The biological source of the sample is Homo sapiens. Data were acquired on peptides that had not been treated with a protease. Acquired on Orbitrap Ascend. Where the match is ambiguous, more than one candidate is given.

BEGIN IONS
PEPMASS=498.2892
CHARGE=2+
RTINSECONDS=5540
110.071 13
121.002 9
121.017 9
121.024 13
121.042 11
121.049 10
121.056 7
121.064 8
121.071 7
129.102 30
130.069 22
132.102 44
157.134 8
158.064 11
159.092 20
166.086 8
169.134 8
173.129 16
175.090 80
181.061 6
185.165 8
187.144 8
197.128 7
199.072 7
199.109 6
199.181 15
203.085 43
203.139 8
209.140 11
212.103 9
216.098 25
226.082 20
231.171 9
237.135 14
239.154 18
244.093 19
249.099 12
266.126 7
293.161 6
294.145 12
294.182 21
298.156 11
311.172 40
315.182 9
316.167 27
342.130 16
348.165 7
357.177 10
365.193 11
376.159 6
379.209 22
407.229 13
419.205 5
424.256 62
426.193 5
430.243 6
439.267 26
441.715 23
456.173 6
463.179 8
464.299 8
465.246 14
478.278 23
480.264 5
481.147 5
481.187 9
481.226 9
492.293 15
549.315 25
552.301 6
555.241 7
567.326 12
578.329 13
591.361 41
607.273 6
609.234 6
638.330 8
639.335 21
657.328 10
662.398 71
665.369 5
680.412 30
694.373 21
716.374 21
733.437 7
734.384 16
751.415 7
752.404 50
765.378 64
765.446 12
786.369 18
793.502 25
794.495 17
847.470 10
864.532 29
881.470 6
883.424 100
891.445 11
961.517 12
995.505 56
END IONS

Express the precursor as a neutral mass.
994.564 Da, where the mass equals 2 times (m/z − 1.00728).

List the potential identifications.
MALLQHVAL
Chance of being right: 0.99
Competing matches: nothing close

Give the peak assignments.
132.102  y1
203.139  y2
439.267  y4
567.326  y5
680.412  y6
793.502  y7
864.532  y8
203.085  b2
316.167  b3
694.373  b6
424.256  y8-NH3++
298.156  b3-H2O
175.090  a2
365.193  QHV internal
379.209  LQH internal
478.278  LQHV internal
492.293  LLQH internal
110.071  immonium H

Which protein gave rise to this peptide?
Rho guanine nucleotide exchange factor 1 (ARHGEF1, Q92888), residues 60 to 68.

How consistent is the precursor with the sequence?
Theoretical m/z 498.2890; mass error +0.5 ppm.

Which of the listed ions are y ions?
y1, y2, y4, y5, y6, y7 and y8.

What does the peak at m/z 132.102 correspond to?
That's y1 at m/z 132.102, in other words the last residue (L), charge 1+.